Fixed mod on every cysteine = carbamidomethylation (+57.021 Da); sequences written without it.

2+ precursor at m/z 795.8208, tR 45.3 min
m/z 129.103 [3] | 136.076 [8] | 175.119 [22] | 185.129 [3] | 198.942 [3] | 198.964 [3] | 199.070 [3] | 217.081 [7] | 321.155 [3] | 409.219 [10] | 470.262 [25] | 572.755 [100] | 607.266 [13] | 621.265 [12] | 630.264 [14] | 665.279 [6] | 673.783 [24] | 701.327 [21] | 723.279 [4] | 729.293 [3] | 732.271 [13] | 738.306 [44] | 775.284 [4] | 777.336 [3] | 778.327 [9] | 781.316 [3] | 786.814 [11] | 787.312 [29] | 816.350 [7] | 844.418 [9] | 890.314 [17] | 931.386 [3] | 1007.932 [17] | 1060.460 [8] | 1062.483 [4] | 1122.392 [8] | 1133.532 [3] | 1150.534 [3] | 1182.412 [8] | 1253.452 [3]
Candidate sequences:
1. DESN[Deamidated]GRDDYEAYR - 0.99
Mods: deamidation on N4
Molecular formula: C64H91N19O29
Calculated monoisotopic mass: 1589.6230 Da
Precursor error: +2.5 ppm
Intensity explained: 72%
Bond coverage: 10 of 12
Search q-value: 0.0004
Protein match: Pre-mRNA-splicing factor CWC22 homolog (CWC22, Q5ZKA3)
Observed mass: 1589.627 Da
Order not shown by the fragments: G5-R6, Y9-E10
Annotation:
* 136.076 = Imm-Y
* 175.119 = y1
* 217.081 = a2
* 321.155 = y2-NH3
* 409.219 = y3
* 572.755 = y9++
* 621.265 = y10-H2O++
* 630.264 = y10++
* 665.279 = y11-NH3++
* 673.783 = y11++
* 701.327 = y5
* 729.293 = y12-H2O++
* 738.306 = y12++
* 775.284 = b7
* 786.814 = parent-H2O++
* 787.312 = parent-NH3++
* 816.350 = y6
* 890.314 = b8
* 931.386 = y7
* 1182.412 = b10
* 1253.452 = b11

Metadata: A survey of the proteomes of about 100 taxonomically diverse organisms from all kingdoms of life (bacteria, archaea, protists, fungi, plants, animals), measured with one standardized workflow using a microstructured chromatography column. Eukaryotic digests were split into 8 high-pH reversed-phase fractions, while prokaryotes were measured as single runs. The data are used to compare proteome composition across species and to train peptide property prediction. Experimental condition: organism: Gallus gallus; fraction: high-pH fraction 7. Protein digestion was performed with trypsin. The spectra come from Q Exactive, and fragmentation was by HCD.